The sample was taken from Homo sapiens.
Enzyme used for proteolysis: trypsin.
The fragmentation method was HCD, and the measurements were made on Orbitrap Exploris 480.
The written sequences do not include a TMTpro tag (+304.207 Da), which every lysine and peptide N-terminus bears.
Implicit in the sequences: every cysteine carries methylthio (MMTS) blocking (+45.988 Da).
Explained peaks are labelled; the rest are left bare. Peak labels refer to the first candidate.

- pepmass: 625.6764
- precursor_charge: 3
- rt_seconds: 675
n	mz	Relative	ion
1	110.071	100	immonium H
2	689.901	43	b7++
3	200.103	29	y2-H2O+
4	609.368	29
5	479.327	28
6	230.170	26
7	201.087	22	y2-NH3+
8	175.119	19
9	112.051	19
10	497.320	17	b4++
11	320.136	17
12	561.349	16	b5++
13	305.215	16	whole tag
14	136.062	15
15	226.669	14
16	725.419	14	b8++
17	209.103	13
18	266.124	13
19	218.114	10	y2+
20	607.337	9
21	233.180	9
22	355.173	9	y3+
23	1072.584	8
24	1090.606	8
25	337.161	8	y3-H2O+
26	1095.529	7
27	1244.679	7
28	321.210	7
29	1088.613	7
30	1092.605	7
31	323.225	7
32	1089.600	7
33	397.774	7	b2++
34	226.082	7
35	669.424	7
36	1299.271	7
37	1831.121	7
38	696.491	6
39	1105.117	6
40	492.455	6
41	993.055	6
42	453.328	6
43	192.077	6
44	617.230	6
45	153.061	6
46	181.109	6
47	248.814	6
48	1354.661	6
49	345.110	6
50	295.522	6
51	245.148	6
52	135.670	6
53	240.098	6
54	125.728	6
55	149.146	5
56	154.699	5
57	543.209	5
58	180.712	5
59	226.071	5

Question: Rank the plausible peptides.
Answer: GKAQQEQAAHQA (0.99)